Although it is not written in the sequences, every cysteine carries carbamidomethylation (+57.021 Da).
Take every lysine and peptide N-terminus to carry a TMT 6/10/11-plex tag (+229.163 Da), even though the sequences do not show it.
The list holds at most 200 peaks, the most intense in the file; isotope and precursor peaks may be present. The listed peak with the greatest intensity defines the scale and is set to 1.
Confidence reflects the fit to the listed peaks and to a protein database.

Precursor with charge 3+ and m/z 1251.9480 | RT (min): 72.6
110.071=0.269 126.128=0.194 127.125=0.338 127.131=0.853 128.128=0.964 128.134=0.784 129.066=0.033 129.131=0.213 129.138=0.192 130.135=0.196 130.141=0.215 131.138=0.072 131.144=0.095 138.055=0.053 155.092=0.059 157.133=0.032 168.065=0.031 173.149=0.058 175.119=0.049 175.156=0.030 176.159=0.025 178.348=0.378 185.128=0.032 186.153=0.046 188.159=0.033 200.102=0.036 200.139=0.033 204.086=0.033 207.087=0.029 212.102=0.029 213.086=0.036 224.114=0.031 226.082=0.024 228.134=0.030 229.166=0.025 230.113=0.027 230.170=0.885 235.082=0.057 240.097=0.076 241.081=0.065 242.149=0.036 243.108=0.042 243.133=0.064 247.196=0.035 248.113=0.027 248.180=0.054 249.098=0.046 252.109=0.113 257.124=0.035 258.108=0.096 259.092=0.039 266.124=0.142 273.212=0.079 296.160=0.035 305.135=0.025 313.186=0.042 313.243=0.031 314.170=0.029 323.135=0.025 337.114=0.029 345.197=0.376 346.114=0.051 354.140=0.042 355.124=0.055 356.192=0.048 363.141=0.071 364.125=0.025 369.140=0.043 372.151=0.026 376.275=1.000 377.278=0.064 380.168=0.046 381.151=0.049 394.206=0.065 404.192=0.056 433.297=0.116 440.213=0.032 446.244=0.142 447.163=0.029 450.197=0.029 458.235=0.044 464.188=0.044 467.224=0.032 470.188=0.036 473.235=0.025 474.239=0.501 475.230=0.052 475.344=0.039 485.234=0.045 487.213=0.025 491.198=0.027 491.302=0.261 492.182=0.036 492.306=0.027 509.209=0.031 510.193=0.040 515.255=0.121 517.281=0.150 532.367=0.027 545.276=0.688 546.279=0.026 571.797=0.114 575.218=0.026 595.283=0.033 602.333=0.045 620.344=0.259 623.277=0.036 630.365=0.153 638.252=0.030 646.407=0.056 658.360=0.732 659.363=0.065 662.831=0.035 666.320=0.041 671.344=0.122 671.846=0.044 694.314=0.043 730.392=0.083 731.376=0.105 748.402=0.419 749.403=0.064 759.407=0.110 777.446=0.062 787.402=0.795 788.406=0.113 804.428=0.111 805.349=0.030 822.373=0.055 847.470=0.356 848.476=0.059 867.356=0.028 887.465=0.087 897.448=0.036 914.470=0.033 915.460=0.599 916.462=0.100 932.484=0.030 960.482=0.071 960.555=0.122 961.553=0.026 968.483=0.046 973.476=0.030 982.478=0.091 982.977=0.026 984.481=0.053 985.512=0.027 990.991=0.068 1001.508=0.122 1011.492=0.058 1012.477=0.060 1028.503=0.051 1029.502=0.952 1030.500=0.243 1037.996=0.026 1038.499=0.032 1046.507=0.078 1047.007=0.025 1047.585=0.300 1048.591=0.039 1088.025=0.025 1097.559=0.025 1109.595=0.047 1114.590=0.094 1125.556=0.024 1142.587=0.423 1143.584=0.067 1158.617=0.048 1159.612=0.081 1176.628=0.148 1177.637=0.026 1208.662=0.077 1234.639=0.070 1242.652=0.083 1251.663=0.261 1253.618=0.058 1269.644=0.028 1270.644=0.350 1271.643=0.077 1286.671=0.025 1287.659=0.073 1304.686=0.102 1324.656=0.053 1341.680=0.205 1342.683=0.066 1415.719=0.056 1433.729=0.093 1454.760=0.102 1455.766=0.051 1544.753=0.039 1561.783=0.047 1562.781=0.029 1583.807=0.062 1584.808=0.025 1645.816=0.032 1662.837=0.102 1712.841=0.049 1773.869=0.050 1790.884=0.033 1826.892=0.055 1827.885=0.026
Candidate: DEALEQNIQALEENHQTQEQESLVQEDK - 99%
Calculated monoisotopic mass: 3752.8383 Da; Mass error: -4.3 ppm; Bond coverage: 27 of 27; From protein: Microtubule-associated protein 1A (MAP1A, P78559); Residues: 1562-1589; Taxon: Homo sapiens; Measured neutral mass: 3752.822 Da
Marked peaks:
mz,ion
376.28,y1
128.13,tag reporter
1029.50,b7
230.17,tag ion
127.13,tag reporter
787.40,b5
128.13,tag reporter
658.36,b4
545.28,b3
915.46,b6
474.24,b2
1142.59,b8
748.40,y4
345.20,b1
847.47,y5
1270.64,b9
127.13,tag reporter
1047.59,y7
110.07,Imm-H
491.30,y2
620.34,y3
1030.50,b7 M+1
130.14,tag reporter
129.13,tag reporter
1341.68,b10
130.14,tag reporter
126.13,tag reporter
129.14,tag reporter
630.37,a4
517.28,a3
1176.63,y8
266.12,internal HQ
446.24,a2
1001.51,a7
960.56,y6
788.41,b5 M+1
252.11,internal NH
759.41,a5
731.38,y4-NH3
1454.76,b11
1304.69,y9
1662.84,y12
916.46,b6 M+1
258.11,internal EQ
131.14,tag reporter
1114.59,a8
1433.73,y10
982.48,b15++
887.47,a6
1242.65,a9
730.39,y4-H2O
1159.61,y8-NH3
1046.51,b16++
1271.64,b9 M+1
240.10,internal EQ-H2O
1287.66,y9-NH3
131.14,tag reporter
363.14,internal ENH-H2O
1143.58,b8 M+1
1342.68,b10 M+1
659.36,b4 M+1
241.08,internal EE-H2O
749.40,y4 M+1
243.13,internal LE
377.28,y1 M+1
1583.81,b12
1012.48,b7-NH3
848.48,y5 M+1
1011.49,b7-H2O
1253.62,b9-NH3
1415.72,y10-H2O
1826.89,b14
1324.66,b10-NH3
1455.77,b11 M+1
1773.87,y13-NH3
381.15,internal ENH
1712.84,b13
356.19,internal QNI
1158.62,y8-H2O
1561.78,y11
380.17,internal NHQ
485.23,internal LEQN
602.33,y3-H2O
354.14,internal EQN-H2O
243.11,internal QN
313.19,internal IQA
510.19,internal EENH
259.09,internal EE
1544.75,y11-NH3
1048.59,y7 M+1
897.45,b6-H2O
200.10,internal QA
242.15,internal IQ
296.16,internal EAL-H2O
200.14,internal NI-CO
1790.88,y13
1038.50,b16-NH3++ M+1
1645.82,y12-NH3
157.13,internal AL-CO
185.13,internal AL
224.11,internal NH-CO
509.21,internal ENHQ
973.48,b15-H2O++
228.13,internal NI
212.10,internal QT-H2O
314.17,internal EAL
1562.78,y11 M+1
230.11,internal QT
492.31,y2 M+1
982.98,b15++ M+1
372.15,internal EQN
1177.64,y8 M+1
961.55,y6 M+1
1827.89,b14 M+1
1038.00,b16-NH3++
546.28,b3 M+1
487.21,internal QTQE
1286.67,y9-H2O
1047.01,b16++ M+1
1584.81,b12 M+1
1088.03,b17-H2O++
1125.56,b8-NH3

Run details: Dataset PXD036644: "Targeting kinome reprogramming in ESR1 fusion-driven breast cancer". Species listed for the study: Homo sapiens and Mus musculus. Sample details: material: patient-derived xenograft tumor; clinical group: ER-positive breast cancer; fraction: 04. Proteins were subjected to digestion with trypsin. Note that the data were acquired on LTQ Orbitrap with HCD fragmentation.